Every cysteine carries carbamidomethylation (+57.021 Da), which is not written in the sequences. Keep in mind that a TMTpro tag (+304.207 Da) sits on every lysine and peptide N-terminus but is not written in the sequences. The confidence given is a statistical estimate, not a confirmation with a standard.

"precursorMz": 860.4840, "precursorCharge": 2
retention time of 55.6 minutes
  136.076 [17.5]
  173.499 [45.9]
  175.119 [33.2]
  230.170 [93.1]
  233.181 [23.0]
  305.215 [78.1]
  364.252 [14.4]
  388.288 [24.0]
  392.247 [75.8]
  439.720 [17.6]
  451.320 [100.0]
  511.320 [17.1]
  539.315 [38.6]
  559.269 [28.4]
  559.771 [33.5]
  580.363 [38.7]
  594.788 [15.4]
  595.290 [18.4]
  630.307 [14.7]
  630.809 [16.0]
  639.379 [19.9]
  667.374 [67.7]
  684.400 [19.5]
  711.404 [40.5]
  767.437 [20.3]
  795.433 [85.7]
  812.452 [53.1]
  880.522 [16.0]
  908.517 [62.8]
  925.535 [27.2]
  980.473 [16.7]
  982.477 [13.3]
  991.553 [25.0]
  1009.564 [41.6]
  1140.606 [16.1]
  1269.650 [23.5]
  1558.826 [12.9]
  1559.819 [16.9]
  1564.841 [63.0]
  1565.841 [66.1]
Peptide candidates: {"SFQQLTMEK": "confident"}
Mods: only the fixed ones
Elemental formula: C64[13C]14H128N14[15N]4O22S
Calculated mass: 1718.9522 Da
Error: +0.7 ppm
Matched intensity: 59%
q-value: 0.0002
From protein: Transforming, acidic coiled-coil containing protein 1 (Tacc1, A0ABK0LGK2)
Location: 654-662
Organism: Rattus norvegicus
Precursor neutral mass: 1718.953 Da
Matched peaks:
tag ion 305.215
a1 364.252
b1 392.247
y1 451.320
a2 511.320
b2 539.315
y2 580.363
a3 639.379
b3 667.374
y3 711.404
a4 767.437
b4 795.433
y4 812.452
a5 880.522
b5 908.517
y5 925.535
b6-18 991.553
b6 1009.564
b7 1140.606
b8 1269.650

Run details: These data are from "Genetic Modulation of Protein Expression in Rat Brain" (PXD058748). Origin (species): Rattus norvegicus. Recorded for this sample: material: whole brain. The enzyme used for digestion was trypsin. Acquisition details: instrument Orbitrap Fusion, fragmentation HCD.